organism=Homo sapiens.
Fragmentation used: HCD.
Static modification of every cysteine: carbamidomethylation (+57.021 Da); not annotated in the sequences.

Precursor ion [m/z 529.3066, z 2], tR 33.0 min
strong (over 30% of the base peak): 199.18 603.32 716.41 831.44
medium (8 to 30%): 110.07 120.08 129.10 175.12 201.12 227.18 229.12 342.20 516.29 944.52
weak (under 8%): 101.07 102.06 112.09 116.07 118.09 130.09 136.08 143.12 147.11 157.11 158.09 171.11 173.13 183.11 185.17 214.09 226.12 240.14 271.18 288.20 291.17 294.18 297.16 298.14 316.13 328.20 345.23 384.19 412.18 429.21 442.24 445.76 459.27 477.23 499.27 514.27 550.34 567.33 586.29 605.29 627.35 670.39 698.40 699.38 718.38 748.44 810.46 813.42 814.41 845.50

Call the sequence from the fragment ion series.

In neutral form, the 2+ precursor at m/z 529.3066 has a mass of 1056.599 Da.

y ladder, read from the C-terminal end, beginning with water plus a proton (19.018):
y1 175.12: +156.10 = R
y2 288.20: +113.08 = L/I
y3 345.23: +57.03 = G
y4 459.27: +114.04 = N
y5 516.29: +57.02 = G
y6 603.32: +87.03 = S
y7 716.41: +113.09 = L/I
y8 831.44: +115.03 = D
y9 944.52: +113.08 = L/I
Last y ion to MH+: 113.09 = L/I

b ladder, read from the N-terminal end, beginning with a proton (1.007):
b2 227.18: +226.17 = possibly L/I + L/I
b3 342.20: +115.02 = D

We match the spectrum to LLDLSGNGLR, calculated mass 1056.593 Da. These steps cannot tell L from I.

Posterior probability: 99%
Ions assigned: 175.12 -> y1 | 288.20 -> y2 | 345.23 -> y3 | 459.27 -> y4 | 516.29 -> y5 | 603.32 -> y6 | 716.41 -> y7 | 831.44 -> y8 | 944.52 -> y9 | 227.18 -> b2 | 342.20 -> b3 | 157.11 -> y1-H2O | 158.09 -> y1-NH3 | 271.18 -> y2-NH3 | 328.20 -> y3-NH3 | 442.24 -> y4-NH3 | 499.27 -> y5-NH3 | 586.29 -> y6-NH3 | 698.40 -> y7-H2O | 699.38 -> y7-NH3 | 813.42 -> y8-H2O | 814.41 -> y8-NH3 | 199.18 -> a2 | 143.12 -> int GL-CO | 171.11 -> int GL | 173.13 -> int LS-CO | 183.11 -> int LS-H2O | 201.12 -> int LS | 229.12 -> int LD | 316.13 -> int SGNG | 112.09 -> Imm-R-NH3